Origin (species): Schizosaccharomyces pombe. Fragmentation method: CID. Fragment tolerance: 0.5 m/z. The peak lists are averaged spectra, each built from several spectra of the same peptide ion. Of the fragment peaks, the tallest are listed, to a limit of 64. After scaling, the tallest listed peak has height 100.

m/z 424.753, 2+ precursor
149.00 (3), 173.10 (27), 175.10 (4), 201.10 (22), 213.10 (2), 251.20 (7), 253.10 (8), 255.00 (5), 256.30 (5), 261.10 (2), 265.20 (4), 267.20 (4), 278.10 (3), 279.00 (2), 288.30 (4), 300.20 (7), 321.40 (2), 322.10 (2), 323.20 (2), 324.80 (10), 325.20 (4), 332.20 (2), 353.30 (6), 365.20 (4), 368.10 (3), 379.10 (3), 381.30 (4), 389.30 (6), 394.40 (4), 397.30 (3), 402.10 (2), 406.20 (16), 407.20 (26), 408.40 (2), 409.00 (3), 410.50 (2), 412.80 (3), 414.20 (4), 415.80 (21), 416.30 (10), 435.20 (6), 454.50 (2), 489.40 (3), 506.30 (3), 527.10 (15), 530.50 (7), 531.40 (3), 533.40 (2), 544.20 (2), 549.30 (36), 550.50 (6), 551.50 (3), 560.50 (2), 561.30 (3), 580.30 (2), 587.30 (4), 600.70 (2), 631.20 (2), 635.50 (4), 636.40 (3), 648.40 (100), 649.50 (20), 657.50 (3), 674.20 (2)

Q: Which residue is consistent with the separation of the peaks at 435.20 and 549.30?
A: Spacing 114.10 -> asparagine (N), residue mass 114.04.

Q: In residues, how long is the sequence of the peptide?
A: Peptide length = 7 residues.

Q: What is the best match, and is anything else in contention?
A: SLVNFLR (high)

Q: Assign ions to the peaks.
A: 175.10 y(1); 435.20 y(3); 549.30 y(4); 648.40 y(5); 324.80 y(5)++; 201.10 b(2); 300.20 b(3); 414.20 b(4); 561.30 b(5); 173.10 a(2); 415.80 p-H2O++; 649.50 y(5) isotope

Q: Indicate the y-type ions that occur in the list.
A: y1, y3, y4 and y5.